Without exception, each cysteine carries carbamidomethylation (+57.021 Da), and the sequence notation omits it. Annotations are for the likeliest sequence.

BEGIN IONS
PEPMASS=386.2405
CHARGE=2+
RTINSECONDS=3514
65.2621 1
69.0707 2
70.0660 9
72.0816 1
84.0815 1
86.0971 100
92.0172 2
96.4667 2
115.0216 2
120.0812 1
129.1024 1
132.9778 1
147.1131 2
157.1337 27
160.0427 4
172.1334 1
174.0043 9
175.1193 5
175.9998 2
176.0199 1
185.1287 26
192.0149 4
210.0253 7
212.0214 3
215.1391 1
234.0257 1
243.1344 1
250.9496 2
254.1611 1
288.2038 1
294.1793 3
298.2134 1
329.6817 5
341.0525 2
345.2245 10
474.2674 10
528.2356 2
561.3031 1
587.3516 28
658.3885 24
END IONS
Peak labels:
mz,ion
175.1193,y1
288.2038,y2
345.2245,y3
474.2674,y4
587.3516,y5
294.1793,y5++
658.3885,y6
185.1287,b2
298.2134,b3
157.1337,a2
215.1391,LE-CO internal
243.1344,LE internal
86.0971,Imm-L/I
Sequences that fit:
* IALEGLR: 0.98
Mods: none | Elemental formula: C34H62N10O10 | Calculated mass: 770.4650 Da | Mass error: +1.8 ppm | Explained intensity: 77% | Bond coverage: 6 of 6 | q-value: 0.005 | Residues whose order the peaks leave open: none

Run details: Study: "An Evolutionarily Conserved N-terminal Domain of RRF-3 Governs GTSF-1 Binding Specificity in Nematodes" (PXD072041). The study covers Caenorhabditis briggsae and Pristionchus pacificus. Sample details: material: whole animals (gravid adults); genotype: wild type; treatment: IgG control (rabbit IgG); time: adult; extract: immunoprecipitation. Protease: trypsin. Tandem mass spectra were obtained on Q Exactive Plus by means of HCD fragmentation.